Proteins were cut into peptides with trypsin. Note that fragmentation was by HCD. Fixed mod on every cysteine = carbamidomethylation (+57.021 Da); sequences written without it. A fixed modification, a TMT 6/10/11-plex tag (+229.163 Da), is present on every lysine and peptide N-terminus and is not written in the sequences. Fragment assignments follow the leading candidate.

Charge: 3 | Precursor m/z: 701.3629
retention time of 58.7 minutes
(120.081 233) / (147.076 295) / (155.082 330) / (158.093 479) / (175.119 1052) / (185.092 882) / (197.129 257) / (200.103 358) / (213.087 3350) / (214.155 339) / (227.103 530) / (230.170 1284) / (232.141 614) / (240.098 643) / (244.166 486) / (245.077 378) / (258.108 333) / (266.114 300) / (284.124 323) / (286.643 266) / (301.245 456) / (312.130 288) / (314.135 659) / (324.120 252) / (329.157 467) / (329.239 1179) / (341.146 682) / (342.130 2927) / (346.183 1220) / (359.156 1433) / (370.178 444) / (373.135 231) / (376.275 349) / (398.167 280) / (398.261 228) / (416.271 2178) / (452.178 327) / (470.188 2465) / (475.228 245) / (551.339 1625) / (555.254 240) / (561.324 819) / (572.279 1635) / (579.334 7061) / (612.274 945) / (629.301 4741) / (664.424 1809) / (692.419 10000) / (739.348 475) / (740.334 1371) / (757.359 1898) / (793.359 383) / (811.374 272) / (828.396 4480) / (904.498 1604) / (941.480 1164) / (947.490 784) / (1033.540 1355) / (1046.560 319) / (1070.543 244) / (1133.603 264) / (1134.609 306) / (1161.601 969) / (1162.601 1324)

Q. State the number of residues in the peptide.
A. 17 residues in total.

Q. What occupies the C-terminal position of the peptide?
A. R = arginine.

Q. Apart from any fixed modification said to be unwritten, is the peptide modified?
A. No, nothing to report.

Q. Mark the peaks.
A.
m/z 175.12: y1
m/z 232.14: y2
m/z 346.18: y3
m/z 475.23: y4
m/z 572.28: y5
m/z 286.64: y5^2
m/z 629.30: y6
m/z 757.36: y7
m/z 828.40: y8
m/z 941.48: y9
m/z 329.24: b1
m/z 416.27: b2
m/z 579.33: b3
m/z 692.42: b4
m/z 904.50: b6
m/z 1033.54: b7
m/z 1161.60: b8
m/z 158.09: y1-NH3
m/z 329.16: y3-NH3
m/z 555.25: y5-NH3
m/z 612.27: y6-NH3
m/z 739.35: y7-H2O
m/z 740.33: y7-NH3
m/z 370.18: y7-H2O^2
m/z 811.37: y8-NH3
m/z 398.26: b2-H2O
m/z 561.32: b3-H2O
m/z 301.25: a1
m/z 551.34: a3
m/z 664.42: a4
m/z 1133.60: a8
m/z 155.08: int GP
m/z 185.09: int PD-CO
m/z 200.10: int AQ
m/z 213.09: int PD
m/z 227.10: int PE
m/z 240.10: int EQ-H2O
m/z 245.08: int DE
m/z 258.11: int EQ
m/z 266.11: int GPE-H2O
m/z 284.12: int GPE
m/z 324.12: int PDE-H2O
m/z 341.15: int PEN
m/z 342.13: int PDE
m/z 373.14: int DEQ
m/z 398.17: int GPEN
m/z 470.19: int PDEQ
m/z 230.17: cleaved tag
m/z 1134.61: a8 13C
m/z 1162.60: b8 13C

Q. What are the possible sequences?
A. VSYIPDEQIAQGPENGR (high)

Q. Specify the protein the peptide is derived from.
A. Insulin-like growth factor 2 mRNA-binding protein 1 (IGF2BP1, Q9NZI8), residues 151 to 167.